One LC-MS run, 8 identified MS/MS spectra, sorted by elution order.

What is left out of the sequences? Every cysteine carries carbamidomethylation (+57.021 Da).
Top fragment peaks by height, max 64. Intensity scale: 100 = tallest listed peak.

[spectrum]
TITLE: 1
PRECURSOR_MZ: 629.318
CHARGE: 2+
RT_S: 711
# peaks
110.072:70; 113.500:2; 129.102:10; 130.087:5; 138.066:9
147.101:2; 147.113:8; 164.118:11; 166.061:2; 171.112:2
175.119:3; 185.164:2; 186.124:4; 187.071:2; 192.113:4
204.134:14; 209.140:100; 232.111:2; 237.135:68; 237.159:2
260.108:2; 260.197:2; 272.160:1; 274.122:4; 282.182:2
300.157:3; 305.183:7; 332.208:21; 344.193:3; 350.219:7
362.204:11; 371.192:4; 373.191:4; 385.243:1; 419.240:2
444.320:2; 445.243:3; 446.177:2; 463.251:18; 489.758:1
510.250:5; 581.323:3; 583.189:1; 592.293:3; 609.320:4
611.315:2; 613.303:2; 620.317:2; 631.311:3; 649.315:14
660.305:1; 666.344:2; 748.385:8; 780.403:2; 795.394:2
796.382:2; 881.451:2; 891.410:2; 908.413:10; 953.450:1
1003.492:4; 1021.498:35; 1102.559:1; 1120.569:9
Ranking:
1. HVLCVGETGTGK	99%
Mods: only the fixed ones
Molecular formula: C52H88N16O18S
Share of listed intensity explained: 86%
Backbone bonds with an ion: 11 of 11
Protein's organism: Chlamydomonas reinhardtii
Fragment assignments:
147.113: y1 +K
204.134: y2 +G
305.183: y3 +T
362.204: y4 +G
463.251: y5 +T
592.293: y6 +E
649.315: y7 +G
748.385: y8 +V
908.413: y9 +C
1021.498: y10 +L
1120.569: y11 +V
237.135: b2 +HV
350.219: b3 +L
510.250: b4 +C
609.320: b5 +V
666.344: b6 +G
953.450: b9 +ETG
129.102: y1-18
130.087: y1-17
186.124: y2-18
344.193: y4-18
445.243: y5-18
631.311: y7-18
1003.492: y10-18
1102.559: y11-18
332.208: b3-18
209.140: a2
581.323: a5
620.317: precursor-18^2+
187.071: internal GE
232.111: internal CV-28
260.108: internal CV
274.122: internal LC
373.191: internal VLC
110.072: H immonium

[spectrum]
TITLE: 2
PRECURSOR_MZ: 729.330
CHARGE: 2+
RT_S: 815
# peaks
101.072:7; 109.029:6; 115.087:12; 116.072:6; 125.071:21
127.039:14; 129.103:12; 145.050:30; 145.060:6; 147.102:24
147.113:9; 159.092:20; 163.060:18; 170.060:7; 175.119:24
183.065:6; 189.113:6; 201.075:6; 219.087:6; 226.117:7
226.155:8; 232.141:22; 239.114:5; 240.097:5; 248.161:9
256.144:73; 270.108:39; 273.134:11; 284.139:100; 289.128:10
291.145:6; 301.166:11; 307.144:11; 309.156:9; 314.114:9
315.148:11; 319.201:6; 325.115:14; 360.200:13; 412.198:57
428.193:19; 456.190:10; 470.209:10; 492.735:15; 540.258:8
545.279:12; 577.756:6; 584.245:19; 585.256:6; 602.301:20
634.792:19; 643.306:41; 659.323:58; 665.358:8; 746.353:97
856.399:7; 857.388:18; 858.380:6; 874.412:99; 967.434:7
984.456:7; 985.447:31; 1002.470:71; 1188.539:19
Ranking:
1. GDPWQQSGGGQQGR	99%
Mods: none
Molecular formula: C59H88N22O22
Share of listed intensity explained: 73%
Backbone bonds with an ion: 11 of 13
Fragment assignments:
175.119: y1 +R
232.141: y2 +G
360.200: y3 +Q
545.279: y5 +GQ
602.301: y6 +G
659.323: y7 +G
746.353: y8 +S
874.412: y9 +Q
1002.470: y10 +Q
1188.539: y11 +W
643.306: y12^2+ +P
270.108: b3 +GDP
456.190: b4 +W
584.245: b5 +Q
856.399: y9-18
857.388: y9-17
984.456: y10-18
985.447: y10-17
492.735: y10-18^2+
634.792: y12-17^2+
145.060: a2
428.193: a4
256.144: internal PW-28
284.139: internal PW
315.148: internal WQ
412.198: internal PWQ
540.258: internal PWQQ
101.072: Q immonium
159.092: W immonium

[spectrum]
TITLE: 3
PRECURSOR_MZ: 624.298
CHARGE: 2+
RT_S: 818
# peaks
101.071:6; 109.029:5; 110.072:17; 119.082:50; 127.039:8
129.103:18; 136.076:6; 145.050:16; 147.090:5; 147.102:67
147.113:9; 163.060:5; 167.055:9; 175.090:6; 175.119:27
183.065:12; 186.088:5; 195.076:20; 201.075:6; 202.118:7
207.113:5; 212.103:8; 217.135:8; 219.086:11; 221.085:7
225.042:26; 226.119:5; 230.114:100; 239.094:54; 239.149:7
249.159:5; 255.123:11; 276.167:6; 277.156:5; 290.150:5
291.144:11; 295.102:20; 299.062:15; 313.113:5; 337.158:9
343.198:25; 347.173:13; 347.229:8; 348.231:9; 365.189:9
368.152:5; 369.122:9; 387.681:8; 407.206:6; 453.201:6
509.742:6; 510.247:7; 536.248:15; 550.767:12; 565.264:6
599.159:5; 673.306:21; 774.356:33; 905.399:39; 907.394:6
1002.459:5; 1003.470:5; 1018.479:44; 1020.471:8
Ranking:
1. TQLMTHEMTR	99%
Mods: none
Molecular formula: C50H86N16O17S2
Share of listed intensity explained: 42%
Backbone bonds with an ion: 8 of 9
Protein's organism: Chlamydomonas reinhardtii
Fragment assignments:
175.119: y1 +R
276.167: y2 +T
407.206: y3 +M
536.248: y4 +E
673.306: y5 +H
337.158: y5^2+
774.356: y6 +T
387.681: y6^2+
905.399: y7 +M
453.201: y7^2+
1018.479: y8 +L
509.742: y8^2+
230.114: b2 +TQ
343.198: b3 +L
565.264: y9-17^2+
212.103: b2-18
202.118: a2
101.071: Q immonium
110.072: H immonium
510.247: y8^2+ isotope

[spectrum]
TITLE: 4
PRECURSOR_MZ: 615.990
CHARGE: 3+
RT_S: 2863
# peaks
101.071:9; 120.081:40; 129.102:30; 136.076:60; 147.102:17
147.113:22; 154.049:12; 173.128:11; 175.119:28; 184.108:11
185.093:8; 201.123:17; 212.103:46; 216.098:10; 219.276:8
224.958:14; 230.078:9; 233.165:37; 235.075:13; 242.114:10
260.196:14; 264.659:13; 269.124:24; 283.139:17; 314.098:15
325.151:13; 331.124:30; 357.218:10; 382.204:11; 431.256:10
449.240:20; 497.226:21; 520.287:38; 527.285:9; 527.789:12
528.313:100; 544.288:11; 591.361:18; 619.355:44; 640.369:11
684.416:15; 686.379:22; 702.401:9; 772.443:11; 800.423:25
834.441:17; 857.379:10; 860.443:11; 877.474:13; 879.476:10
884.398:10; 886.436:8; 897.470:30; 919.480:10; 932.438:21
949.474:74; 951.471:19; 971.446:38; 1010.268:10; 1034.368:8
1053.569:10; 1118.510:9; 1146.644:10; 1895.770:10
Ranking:
1. RLSYVTNDPNASPGNLK	99%
Mods: none
Molecular formula: C79H128N24O27
Share of listed intensity explained: 62%
Backbone bonds with an ion: 11 of 16
Protein's organism: Chlamydomonas reinhardtii
Fragment assignments:
147.113: y1 +K
260.196: y2 +L
431.256: y4 +GN
528.313: y5 +P
264.659: y5^2+
686.379: y7 +AS
800.423: y8 +N
897.470: y9 +P
449.240: y9^2+
357.218: b3 +RLS
520.287: b4 +Y
619.355: b5 +V
834.441: b7 +TN
949.474: b8 +D
129.102: y1-18
879.476: y9-18
702.401: b6-18
932.438: b8-17
591.361: a5
173.128: internal LS-28
184.108: internal PN-28
201.123: internal LS
212.103: internal PN
216.098: internal TN
230.078: internal ND
242.114: internal SPG
269.124: internal PGN
283.139: internal PNA
331.124: internal TND
382.204: internal PGNL
136.076: Y immonium

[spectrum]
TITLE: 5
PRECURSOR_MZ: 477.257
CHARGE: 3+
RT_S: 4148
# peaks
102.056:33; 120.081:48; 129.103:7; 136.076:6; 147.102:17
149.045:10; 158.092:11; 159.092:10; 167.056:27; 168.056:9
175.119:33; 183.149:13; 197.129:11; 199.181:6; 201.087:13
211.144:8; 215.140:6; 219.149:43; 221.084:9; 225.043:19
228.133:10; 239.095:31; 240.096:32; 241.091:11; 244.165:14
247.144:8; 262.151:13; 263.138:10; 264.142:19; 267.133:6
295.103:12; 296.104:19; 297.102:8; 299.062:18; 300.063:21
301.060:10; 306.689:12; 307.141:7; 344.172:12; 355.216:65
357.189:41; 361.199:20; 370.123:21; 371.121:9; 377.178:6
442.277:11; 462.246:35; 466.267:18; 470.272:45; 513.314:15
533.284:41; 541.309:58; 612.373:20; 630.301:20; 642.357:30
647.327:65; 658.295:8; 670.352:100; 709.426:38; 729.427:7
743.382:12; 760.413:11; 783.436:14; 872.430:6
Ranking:
1. RAEIAELNATWR	99%
Mods: none
Molecular formula: C62H100N20O19
Share of listed intensity explained: 50%
Backbone bonds with an ion: 9 of 11
Protein's organism: Chlamydomonas reinhardtii
Fragment assignments:
175.119: y1 +R
361.199: y2 +W
462.246: y3 +T
533.284: y4 +A
647.327: y5 +N
760.413: y6 +L
357.189: b3 +RAE
470.272: b4 +I
541.309: b5 +A
670.352: b6 +E
783.436: b7 +L
158.092: y1-17
344.172: y2-17
630.301: y5-17
743.382: y6-17
872.430: y7-17
262.151: b5-18^2+
442.277: a4
513.314: a5
642.357: a6
201.087: internal AE
228.133: internal LN
102.056: E immonium
159.092: W immonium

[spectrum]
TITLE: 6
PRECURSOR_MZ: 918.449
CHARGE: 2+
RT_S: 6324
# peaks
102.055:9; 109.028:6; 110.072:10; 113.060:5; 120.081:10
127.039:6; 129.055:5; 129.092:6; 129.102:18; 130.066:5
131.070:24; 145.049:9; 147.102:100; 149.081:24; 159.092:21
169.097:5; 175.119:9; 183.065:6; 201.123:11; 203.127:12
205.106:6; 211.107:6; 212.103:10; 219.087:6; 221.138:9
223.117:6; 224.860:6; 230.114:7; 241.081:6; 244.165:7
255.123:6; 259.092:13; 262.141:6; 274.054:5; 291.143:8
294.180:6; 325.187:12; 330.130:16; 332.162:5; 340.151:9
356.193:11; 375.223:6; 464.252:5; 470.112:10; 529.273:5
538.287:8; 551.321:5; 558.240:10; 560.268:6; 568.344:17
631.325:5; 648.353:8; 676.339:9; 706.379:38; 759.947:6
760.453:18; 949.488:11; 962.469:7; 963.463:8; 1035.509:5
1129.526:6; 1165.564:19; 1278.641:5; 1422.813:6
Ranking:
1. EVEEAISEGSVPAYLDK	90%
Mods: none
Molecular formula: C80H126N18O31
Share of listed intensity explained: 27%
Backbone bonds with an ion: 7 of 16
Protein's organism: Chlamydomonas reinhardtii
Fragment assignments:
262.141: y2 +DK
375.223: y3 +L
538.287: y4 +Y
706.379: y6 +PA
949.488: y9 +GSV
1165.564: y11 +SE
1278.641: y12 +I
558.240: b5
129.102: y1-18
631.325: y12-17^2+
211.107: b2-18
340.151: b3-18
102.055: a1
201.123: a2
330.130: internal EEA
332.162: internal PAY
560.268: internal PAYLD

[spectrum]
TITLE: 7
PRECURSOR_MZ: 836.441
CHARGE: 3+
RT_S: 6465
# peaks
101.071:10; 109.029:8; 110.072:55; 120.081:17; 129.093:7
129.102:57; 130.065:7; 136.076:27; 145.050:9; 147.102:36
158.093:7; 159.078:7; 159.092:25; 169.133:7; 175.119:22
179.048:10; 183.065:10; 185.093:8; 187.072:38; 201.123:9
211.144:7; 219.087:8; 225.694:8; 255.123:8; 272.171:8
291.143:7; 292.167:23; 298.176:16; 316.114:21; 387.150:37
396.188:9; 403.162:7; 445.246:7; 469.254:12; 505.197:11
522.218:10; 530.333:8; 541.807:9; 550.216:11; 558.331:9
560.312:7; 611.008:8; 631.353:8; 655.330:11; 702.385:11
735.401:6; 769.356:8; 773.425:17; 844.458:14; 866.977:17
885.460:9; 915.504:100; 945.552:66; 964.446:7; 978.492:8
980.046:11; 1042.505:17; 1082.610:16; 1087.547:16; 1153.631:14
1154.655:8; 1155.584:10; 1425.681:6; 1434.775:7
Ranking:
1. GEEAYKPPGGSPAIAHPLVQVSFR	90%
Mods: none
Molecular formula: C114H175N31O33
Share of listed intensity explained: 51%
Backbone bonds with an ion: 9 of 23
Protein's organism: Chlamydomonas reinhardtii
Fragment assignments:
175.119: y1 +R
945.552: y8
1082.610: y9 +H
541.807: y9^2+
866.977: y17^2+
915.504: y18^2+ +P
187.072: b2 +GE
316.114: b3 +E
387.150: b4 +A
550.216: b5 +Y
158.093: y1-17
159.078: a2
522.218: a5
185.093: internal SP
211.144: internal PL
292.167: internal YK
396.188: internal PPGGS
101.071: Q immonium
110.072: H immonium
120.081: F immonium
136.076: Y immonium

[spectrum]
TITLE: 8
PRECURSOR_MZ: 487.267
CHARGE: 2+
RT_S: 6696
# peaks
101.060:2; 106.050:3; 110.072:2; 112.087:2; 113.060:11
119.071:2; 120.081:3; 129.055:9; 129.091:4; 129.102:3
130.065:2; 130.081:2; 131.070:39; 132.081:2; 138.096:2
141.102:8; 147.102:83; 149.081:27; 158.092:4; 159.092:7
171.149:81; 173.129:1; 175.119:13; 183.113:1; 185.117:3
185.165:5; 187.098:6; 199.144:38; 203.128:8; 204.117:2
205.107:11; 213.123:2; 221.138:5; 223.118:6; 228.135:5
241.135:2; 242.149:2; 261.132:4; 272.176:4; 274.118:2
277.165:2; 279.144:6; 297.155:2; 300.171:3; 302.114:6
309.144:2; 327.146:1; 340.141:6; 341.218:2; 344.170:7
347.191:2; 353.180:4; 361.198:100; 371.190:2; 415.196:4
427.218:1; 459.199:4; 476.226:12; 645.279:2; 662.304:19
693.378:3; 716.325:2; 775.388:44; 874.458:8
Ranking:
1. VVLWDWR	99%
Mods: none
Molecular formula: C48H68N12O10
Share of listed intensity explained: 54%
Backbone bonds with an ion: 6 of 6
Protein's organism: Chlamydomonas reinhardtii
Fragment assignments:
175.119: y1 +R
361.198: y2 +W
476.226: y3 +D
662.304: y4 +W
775.388: y5 +L
874.458: y6 +V
199.144: b2 +VV
158.092: y1-17
344.170: y2-17
459.199: y3-17
645.279: y4-17
171.149: a2
272.176: internal LW-28
274.118: internal WD-28
300.171: internal LW
302.114: internal WD
415.196: internal LWD
112.087: R-17 immonium
159.092: W immonium

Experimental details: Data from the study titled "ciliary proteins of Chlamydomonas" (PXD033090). Sample organism: Chlamydomonas reinhardtii. Recorded for this sample: strain: 21gr (CC-1690, mt+); genotype: wild type; material: cilia. Enzyme used for proteolysis: trypsin. Measured on Q Exactive HF (HCD).